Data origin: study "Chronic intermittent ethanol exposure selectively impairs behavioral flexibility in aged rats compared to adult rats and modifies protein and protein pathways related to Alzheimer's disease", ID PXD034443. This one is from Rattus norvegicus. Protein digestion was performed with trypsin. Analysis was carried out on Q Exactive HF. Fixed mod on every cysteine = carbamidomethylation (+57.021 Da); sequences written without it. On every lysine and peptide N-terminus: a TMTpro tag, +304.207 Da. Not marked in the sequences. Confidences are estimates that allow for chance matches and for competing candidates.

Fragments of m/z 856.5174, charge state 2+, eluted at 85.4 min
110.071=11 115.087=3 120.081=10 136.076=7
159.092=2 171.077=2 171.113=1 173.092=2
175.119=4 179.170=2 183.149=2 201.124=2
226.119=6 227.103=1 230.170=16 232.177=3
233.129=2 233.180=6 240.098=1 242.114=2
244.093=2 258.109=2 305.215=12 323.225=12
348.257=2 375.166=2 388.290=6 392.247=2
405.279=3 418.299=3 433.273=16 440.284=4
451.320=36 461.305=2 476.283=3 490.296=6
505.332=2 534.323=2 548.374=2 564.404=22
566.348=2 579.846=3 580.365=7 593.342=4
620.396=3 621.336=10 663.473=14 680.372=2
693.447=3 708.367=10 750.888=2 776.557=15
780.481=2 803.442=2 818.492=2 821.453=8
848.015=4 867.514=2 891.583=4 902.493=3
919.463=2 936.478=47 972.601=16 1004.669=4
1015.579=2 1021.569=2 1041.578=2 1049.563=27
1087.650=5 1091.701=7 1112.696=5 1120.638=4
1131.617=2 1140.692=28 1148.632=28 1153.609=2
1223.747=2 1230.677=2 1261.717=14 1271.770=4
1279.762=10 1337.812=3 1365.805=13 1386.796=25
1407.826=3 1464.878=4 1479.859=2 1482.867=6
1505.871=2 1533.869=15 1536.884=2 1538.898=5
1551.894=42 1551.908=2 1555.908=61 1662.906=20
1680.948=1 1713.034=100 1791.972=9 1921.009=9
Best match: QGMSLDIVLK (high)
PTMs: only the fixed ones
Calculated monoisotopic mass: 1711.0199 Da
Precursor mass error: +0.2 ppm
Organism: Rattus norvegicus
Explained peaks:
305.215  cleaved tag
405.279  a1
433.273  b1
451.320  y1
490.296  b2
564.404  y2
593.342  a3
621.336  b3
663.473  y3
680.372  a4
708.367  b4
776.557  y4
803.442  b5-H2O
821.453  b5
891.583  y5
936.478  b6
1004.669  y6
1021.569  a7
1049.563  b7
1091.701  y7
1120.638  a8
1148.632  b8
1261.717  b9
1279.762  y9